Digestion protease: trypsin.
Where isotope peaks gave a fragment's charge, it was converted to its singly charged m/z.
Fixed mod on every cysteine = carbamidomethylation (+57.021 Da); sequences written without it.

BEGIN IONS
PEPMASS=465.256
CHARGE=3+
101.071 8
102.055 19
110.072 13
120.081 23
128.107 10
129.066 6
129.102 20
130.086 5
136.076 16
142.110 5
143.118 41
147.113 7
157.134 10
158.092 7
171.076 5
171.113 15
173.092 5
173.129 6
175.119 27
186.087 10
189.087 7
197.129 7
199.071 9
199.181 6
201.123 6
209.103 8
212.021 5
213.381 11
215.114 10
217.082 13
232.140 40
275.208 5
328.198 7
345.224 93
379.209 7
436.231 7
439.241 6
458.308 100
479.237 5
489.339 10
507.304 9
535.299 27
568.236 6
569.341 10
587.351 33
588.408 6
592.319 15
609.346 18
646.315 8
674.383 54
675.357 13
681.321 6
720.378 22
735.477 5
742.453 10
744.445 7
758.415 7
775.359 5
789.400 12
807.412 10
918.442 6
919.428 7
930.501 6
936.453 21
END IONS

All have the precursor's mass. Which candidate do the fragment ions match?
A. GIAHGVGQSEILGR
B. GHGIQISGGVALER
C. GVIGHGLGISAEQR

GIAHGVGQSEILGR, candidate A. b and y ions that find a matching peak: 14 for A, 3 for B and 2 for C.

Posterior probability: 99%
Explained peaks: 101.071 (immonium Q); 102.055 (immonium E); 110.072 (immonium H); 143.118 (a2); 158.092 (y1-NH3); 171.113 (b2); 175.119 (y1); 186.087 (internal-GQ); 189.087 (internal-SE-CO); 199.071 (internal-SE-H2O); 209.103 (internal-AH); 215.114 (y2-NH3); 217.082 (internal-SE); 232.140 (y2); 328.198 (y3-NH3); 345.224 (y3); 379.209 (b4); 436.231 (b5); 458.308 (y4); 507.304 (a6); 535.299 (b6); 569.341 (y5-H2O); 587.351 (y5); 592.319 (b7); 674.383 (y6); 720.378 (b8); 789.400 (b9-H2O); 807.412 (b9); 918.442 (b10-H2O); 919.428 (b10-NH3); 936.453 (b10)